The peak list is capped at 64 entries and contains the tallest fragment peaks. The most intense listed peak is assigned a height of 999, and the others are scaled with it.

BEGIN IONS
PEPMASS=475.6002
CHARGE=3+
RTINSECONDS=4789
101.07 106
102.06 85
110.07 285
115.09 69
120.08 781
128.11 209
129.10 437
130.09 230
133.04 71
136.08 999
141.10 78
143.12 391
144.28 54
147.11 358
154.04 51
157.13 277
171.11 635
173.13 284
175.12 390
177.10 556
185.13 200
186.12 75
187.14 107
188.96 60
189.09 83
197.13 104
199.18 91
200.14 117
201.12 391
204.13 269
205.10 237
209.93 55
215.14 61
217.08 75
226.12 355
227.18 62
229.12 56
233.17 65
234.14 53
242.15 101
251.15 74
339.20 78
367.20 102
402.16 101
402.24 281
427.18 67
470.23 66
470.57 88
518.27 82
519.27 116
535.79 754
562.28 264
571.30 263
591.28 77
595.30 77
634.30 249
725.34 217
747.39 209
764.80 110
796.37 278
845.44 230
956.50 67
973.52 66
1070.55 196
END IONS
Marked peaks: y1 +K 147.11; y2 +G 204.13; y3 +Y 367.20; y5 +DL 595.30; y7 +IH 845.44; y8 +Q 973.52; y9 +P 1070.55; y9++ 535.79; y10++ +A 571.30; b2 +LG 171.11; y1-H2O 129.10; y1-NH3 130.09; y2-H2O 186.12; y8-NH3 956.50; a2 143.12; internal GLA 242.15; internal PQI 339.20; Q immonium 101.07; H immonium 110.07; Y immonium 136.08
Ranked matches:
1) LGLAPQIHDLYGK (99%)
Calculated mass: 1423.7823 Da | Mass error: -2.5 ppm | Bond coverage: 9 of 12 | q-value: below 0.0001 | Protein match: IQ motif containing GTPase activating protein 3 (Iqgap3, F8VQ29) | Protein positions: 152-164 | Measured neutral mass: 1423.779 Da | Order not shown by the fragments: L1-G2, I7-H8, D9-L10

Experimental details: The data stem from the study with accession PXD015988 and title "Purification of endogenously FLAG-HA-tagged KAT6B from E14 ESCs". Material from Mus musculus was analysed. The sample: strain: E14 embryonic stem cells; material: nuclear extract; genotype: endogenous N-terminal FLAG-HA-tagged Kat6b; treatment: FLAG affinity purification, bait KAT6B; extract: anti-FLAG pull-down eluate, in-gel trypsin digest. Peptides were produced with trypsin as the protease. Acquisition details: instrument Orbitrap Fusion Lumos, fragmentation HCD.